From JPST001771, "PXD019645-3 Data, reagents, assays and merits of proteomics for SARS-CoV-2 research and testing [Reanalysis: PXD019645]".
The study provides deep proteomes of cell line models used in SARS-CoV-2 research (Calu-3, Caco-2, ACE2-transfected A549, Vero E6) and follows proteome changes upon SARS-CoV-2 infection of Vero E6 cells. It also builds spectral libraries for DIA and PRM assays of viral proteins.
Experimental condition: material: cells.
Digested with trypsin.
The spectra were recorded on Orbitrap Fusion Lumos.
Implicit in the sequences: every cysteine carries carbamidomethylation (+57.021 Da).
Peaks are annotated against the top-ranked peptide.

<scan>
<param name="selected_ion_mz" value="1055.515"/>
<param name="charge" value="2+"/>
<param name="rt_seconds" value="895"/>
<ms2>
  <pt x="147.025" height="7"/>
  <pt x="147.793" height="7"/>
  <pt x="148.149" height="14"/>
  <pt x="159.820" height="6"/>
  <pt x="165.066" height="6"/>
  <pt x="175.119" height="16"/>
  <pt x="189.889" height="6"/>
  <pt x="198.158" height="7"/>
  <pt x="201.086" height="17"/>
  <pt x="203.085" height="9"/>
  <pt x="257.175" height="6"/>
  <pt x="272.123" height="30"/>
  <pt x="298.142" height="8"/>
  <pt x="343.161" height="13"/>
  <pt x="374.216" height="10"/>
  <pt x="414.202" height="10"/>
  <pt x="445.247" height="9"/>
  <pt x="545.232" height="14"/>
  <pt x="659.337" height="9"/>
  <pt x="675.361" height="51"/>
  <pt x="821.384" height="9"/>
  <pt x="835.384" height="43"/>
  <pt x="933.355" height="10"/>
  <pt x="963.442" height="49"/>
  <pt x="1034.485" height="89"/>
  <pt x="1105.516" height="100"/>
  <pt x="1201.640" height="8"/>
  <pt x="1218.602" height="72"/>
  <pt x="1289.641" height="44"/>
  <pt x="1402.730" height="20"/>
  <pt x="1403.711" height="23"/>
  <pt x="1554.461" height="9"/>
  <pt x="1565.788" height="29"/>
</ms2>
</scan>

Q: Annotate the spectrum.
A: 175.119 y1, 374.216 y4, 675.361 y7, 835.384 y8, 963.442 y9, 1034.485 y10, 1105.516 y11, 1218.602 y12, 1289.641 y13, 1402.730 y14, 1565.788 y15, 201.086 b2, 272.123 b3, 545.232 b6, 821.384 b8, 203.085 internal AM

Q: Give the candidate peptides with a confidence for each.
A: AEAMAAYLALAAQCPGFGAAR 98%

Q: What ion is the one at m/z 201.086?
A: What appears at m/z 201.086 is b2, namely the first 2 residues (AE), charge 1+.

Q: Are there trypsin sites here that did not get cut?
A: None were missed.

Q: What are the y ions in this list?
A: y1, y4, y7, y8, y9, y10, y11, y12, y13, y14 and y15.

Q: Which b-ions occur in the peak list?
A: b2, b3, b6 and b8.